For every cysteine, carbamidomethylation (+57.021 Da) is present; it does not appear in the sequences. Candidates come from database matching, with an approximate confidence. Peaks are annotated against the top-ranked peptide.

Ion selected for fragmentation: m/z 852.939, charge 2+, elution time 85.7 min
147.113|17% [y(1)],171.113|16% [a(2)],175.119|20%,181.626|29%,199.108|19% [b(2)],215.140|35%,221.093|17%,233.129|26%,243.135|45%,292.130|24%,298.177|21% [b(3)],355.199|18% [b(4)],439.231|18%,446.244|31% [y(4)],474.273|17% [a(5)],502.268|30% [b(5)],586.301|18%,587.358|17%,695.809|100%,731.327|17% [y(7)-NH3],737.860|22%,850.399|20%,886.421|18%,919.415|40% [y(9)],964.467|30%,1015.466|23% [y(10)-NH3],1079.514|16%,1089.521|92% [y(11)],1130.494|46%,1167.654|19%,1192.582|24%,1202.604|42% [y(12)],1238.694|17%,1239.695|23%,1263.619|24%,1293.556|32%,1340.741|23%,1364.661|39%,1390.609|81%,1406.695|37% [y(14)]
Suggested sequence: TPVGFIGLGNMGNPMAK at M+1 [high]
Molecular formula: C75H122N20O21S2
Monoisotopic mass: 1702.8535 Da
Share of listed intensity explained: 35%
Bond coverage: 8 of 16
Looks chimeric with: ELAPYDENWFYTR/2 at m/z 852.39, with y(1) 175.12, b(2) 243.14, y(3) 439.23, y(4) 586.30, y(6) 886.42, y(8) 1130.49, y(9) 1293.56, y(10) 1390.61

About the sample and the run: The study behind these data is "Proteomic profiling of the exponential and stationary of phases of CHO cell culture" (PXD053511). organism=Cricetulus griseus. Sample details: strain: CHO-K1GS (non-antibody producing); material: cell pellet; medium: CD FortiCHO with 4 mM L-glutamine; treatment: cycloheximide before harvest; dose: 100 µg/ml for 5 min; time: 96 h (exponential phase). Digestion protease: trypsin. MS2 spectra: HCD, acquired on Orbitrap Eclipse.